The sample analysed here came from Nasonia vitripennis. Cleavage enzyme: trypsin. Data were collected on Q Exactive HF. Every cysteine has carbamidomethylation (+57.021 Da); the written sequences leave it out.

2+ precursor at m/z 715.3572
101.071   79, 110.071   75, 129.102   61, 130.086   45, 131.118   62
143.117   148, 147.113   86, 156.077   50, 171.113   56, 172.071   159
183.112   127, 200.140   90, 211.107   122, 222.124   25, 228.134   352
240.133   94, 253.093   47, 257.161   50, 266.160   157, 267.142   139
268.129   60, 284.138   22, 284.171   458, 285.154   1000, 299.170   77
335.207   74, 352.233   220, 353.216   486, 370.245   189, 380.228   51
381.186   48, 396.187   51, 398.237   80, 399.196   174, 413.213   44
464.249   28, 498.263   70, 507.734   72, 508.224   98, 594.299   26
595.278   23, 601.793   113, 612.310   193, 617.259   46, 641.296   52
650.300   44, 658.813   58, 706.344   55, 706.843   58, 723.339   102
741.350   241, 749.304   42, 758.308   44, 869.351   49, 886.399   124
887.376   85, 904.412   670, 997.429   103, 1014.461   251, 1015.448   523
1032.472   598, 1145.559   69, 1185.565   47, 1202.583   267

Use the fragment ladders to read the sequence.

Precursor neutral mass is 1428.700 Da (m/z 715.3572, charge state 2+).

y-ion series, C-terminus onward, starting at 19.018 (water plus a proton):
y1 147.113: +128.095 = K
y2 284.171: +137.058 = H
y3 399.196: +115.025 = D
y4 498.263: +99.067 = V
y5 612.310: +114.047 = N
y6 741.350: +129.040 = E
y7 904.412: +163.062 = Y
y8 1032.472: +128.060 = Q
y9 1145.559: +113.087 = L/I
y10 1202.583: +57.024 = G
From: last y ion; to: whole peptide (MH+); difference: 227.12 = maybe A + R, or L/I + N, or Q + V; order not shown

b-ion ladder, read starting at the N-terminus, from a single proton (1.007):
b2 228.134: +227.127 = maybe A + R, or L/I + N, or Q + V; order not shown
b3 285.154: +57.020 = G
b4 398.237: +113.083 = L/I

Putting the steps together: (227.127 Da)GLQYENVDHK. This is not a full sequence. L stands for leucine or isoleucine, which have the same mass.

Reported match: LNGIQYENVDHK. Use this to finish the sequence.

LN accounts for the 227.127 gap (calc. 227.127).
Calculated mass 1428.700 Da; observed 1428.700 Da.

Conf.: very strong
Marked peaks: 147.113 -> y1 | 284.171 -> y2 | 399.196 -> y3 | 498.263 -> y4 | 612.310 -> y5 | 741.350 -> y6 | 904.412 -> y7 | 1032.472 -> y8 | 1145.559 -> y9 | 1202.583 -> y10 | 601.793 -> y10++ | 658.813 -> y11++ | 228.134 -> b2 | 285.154 -> b3 | 398.237 -> b4 | 129.102 -> y1-H2O | 130.086 -> y1-NH3 | 266.160 -> y2-H2O | 381.186 -> y3-H2O | 594.299 -> y5-H2O | 595.278 -> y5-NH3 | 723.339 -> y6-H2O | 886.399 -> y7-H2O | 1014.461 -> y8-H2O | 1015.448 -> y8-NH3 | 507.734 -> y8-H2O++ | 508.224 -> y8-NH3++ | 650.300 -> y11-NH3++ | 211.107 -> b2-NH3 | 267.142 -> b3-H2O | 268.129 -> b3-NH3 | 380.228 -> b4-H2O | 200.140 -> a2 | 257.161 -> a3 | 370.245 -> a4 | 706.344 -> precursor-H2O++ | 706.843 -> precursor-NH3++ | 143.117 -> GI-CO internal | 171.113 -> GI internal | 172.071 -> NG internal | 253.093 -> DH internal | 299.170 -> GIQ internal | 413.213 -> NGIQ internal | 101.071 -> imm(Q) | 110.071 -> imm(H)